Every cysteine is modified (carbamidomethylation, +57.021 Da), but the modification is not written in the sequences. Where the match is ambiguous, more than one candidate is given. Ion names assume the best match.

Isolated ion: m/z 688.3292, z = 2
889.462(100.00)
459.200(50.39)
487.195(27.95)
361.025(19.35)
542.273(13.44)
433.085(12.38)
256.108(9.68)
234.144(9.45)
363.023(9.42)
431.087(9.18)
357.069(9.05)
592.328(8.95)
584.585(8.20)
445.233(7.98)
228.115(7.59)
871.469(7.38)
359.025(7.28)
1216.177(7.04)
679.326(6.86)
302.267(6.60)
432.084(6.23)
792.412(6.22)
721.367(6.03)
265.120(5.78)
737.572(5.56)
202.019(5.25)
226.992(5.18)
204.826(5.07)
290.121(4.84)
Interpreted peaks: 234.144 (y2 +SK) | 592.328 (y5 +GTK[Lactyl]) | 721.367 (y6 +E) | 792.412 (y7 +A) | 889.462 (y8 +P) | 445.233 (y8(2+)) | 542.273 (y10(2+) +GH) | 487.195 (b4) | 265.120 (a2) | 459.200 (a4) | 679.326 (precursor-18(2+))
ID: YEGHPAEGTK[Lactyl]SK
Confidence in the match: 65%
Not ruled out: none
Observed mass: 1374.644 Da

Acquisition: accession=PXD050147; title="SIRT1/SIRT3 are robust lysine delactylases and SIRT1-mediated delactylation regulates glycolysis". Sample origin: Homo sapiens. Proteolytic enzyme: trypsin. Instrument: Q Exactive HF; fragmentation: HCD.